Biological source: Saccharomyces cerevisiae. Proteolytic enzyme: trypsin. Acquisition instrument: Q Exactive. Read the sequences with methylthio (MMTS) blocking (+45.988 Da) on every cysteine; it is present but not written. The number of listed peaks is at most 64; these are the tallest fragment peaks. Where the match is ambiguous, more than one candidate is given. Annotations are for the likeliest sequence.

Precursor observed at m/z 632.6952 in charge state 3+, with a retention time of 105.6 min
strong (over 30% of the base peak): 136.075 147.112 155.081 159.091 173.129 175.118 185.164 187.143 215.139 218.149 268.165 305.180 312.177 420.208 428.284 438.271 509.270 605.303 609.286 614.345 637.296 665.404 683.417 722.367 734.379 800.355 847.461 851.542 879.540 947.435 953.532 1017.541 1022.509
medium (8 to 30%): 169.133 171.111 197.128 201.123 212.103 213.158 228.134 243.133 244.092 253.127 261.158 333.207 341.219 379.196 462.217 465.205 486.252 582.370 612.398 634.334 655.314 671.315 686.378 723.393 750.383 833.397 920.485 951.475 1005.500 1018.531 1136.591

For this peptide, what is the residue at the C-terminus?
Lysine [K].

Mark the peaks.
879.540 [b_8], 851.542 [a_8], 147.112 [y_1], 683.417 [b_6], 1017.541 [y_10], 637.296 [y_6], 509.270 [y_10++], 268.165 [int PGL], 665.404 [b_6-H2O], 750.383 [y_7], 686.378 [y_7-CH4SO], 920.485 [y_9], 333.207 [b_6-H2O++], 582.370 [b_5], 465.205 [y_4], 261.158 [y_2]

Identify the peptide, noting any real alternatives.
RILAQTPVPGLLATM(+15.99)GNK
Posterior probability: 99%

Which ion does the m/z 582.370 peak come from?
The ion at m/z 582.370 is b_5, corresponding to the first 5 residues (RILAQ), charge 1+.

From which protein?
Clustered mitochondria protein 1 (CLU1, Q03690), residues 485 to 502.

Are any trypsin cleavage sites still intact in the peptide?
Yes; the enzyme missed 1, after R1.

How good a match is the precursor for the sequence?
Referenced to the computed m/z of 632.6960, the error is -1.3 ppm.